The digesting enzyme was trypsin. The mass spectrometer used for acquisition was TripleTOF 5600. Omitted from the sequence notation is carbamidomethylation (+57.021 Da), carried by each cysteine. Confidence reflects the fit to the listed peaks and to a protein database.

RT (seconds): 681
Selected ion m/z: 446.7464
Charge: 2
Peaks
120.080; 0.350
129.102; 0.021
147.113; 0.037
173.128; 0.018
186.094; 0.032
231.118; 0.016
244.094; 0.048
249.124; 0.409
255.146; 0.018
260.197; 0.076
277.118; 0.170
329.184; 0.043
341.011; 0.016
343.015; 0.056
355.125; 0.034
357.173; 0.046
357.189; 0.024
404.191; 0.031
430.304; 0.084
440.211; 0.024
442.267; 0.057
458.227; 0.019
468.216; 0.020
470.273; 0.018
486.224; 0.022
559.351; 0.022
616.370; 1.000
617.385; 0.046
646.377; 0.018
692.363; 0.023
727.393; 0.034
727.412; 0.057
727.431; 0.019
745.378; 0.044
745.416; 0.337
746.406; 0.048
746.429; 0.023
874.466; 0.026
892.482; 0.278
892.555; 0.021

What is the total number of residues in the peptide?
8 residues in total.

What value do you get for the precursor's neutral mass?
Neutral mass = 2 × (m/z − 1.00728) = 891.478 Da.

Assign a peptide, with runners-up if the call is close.
FEGEGLLK
Confidence in the match: secure

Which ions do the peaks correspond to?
{"616.370": "y6", "249.124": "a2", "120.080": "immonium F", "745.416": "y7", "892.482": "prec", "277.118": "b2", "430.304": "y4", "260.197": "y2", "244.094": "GEG internal", "147.113": "y1", "727.393": "y7-H2O", "559.351": "y5", "129.102": "y1-H2O"}

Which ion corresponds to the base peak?
m/z 616.370, ion y6, the last 6 residues (GEGLLK), charge 1+.

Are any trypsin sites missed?
Zero missed sites.